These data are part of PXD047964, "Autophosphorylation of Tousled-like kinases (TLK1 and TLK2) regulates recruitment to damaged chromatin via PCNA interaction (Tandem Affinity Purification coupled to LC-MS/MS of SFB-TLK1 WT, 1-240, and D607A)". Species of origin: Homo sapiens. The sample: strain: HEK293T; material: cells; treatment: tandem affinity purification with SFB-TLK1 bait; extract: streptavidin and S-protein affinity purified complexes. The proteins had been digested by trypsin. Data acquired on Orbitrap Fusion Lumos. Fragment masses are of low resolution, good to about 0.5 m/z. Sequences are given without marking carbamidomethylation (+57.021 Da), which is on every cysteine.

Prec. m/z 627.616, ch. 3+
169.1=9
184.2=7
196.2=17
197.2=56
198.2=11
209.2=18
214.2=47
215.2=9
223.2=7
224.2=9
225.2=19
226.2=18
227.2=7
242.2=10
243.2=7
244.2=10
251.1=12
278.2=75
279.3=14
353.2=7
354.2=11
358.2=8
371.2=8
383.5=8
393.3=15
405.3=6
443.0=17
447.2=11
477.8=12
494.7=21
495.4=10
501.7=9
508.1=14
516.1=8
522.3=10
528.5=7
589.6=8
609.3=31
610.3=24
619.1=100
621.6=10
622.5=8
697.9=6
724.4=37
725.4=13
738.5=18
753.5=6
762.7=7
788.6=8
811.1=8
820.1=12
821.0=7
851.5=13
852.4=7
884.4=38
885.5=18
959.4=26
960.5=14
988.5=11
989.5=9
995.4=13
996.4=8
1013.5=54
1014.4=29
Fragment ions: 278.2 y2+; 738.5 y6+; 851.5 y7+; 988.5 y8+; 697.9 y11++; 762.7 y12++; 820.1 y13++; 358.2 b3+; 244.2 b4++; 447.2 b7++; 516.1 b8++; 753.5 y12-H2O++; 811.1 y13-H2O++; 225.2 b2-H2O+; 852.4 y7+ isotope
Peptide call: NKDEKYN(deam)HIDESEMK (fairly confident)
Backbone bonds with an ion: 7 of 14; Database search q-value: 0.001; Organism: Homo sapiens; Precursor neutral mass: 1879.826 Da; Order not shown by the fragments: N1-K2, K5-N7, D10-E13, M14-K15